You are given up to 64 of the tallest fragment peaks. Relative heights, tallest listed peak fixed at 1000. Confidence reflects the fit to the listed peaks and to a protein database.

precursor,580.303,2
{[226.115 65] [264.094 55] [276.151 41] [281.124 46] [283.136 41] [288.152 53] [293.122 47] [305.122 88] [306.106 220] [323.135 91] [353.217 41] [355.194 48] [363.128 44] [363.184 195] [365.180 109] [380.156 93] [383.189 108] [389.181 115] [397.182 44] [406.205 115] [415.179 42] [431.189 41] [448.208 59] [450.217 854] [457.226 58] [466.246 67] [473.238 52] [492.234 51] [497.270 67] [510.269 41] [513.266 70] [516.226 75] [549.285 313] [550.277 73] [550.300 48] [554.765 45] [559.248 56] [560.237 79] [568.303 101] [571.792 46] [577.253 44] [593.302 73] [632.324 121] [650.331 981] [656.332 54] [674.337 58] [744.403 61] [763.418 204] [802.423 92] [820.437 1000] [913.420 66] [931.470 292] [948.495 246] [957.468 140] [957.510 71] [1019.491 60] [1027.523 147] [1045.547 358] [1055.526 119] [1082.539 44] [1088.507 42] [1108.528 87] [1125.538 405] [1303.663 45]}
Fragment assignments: 276.151 y2 +EK; 363.184 y3 +S; 450.217 y4 +S; 549.285 y5 +V; 650.331 y6 +T; 763.418 y7 +I; 820.437 y8 +G; 948.495 y9 +Q; 1045.547 y10 +P; 397.182 b4; 510.269 b5 +I; 632.324 y6-H2O; 802.423 y8-H2O; 931.470 y9-NH3; 323.135 b3-NH3; 380.156 b4-NH3; 593.302 b6-H2O; 226.115 int. PQ; 288.152 int. TVS; 497.270 int. PQGIT
Sequences that fit:
1. NPQGITVSSEK - almost certain
Mods: none; Elemental formula: C48H82N14O19; Theoretical neutral mass: 1158.5881 Da; Explained intensity: 60%; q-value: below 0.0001; Precursor neutral mass: 1158.591 Da

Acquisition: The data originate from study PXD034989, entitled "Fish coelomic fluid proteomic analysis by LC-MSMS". Enzyme used for proteolysis: trypsin. Source instrument: timsTOF Pro.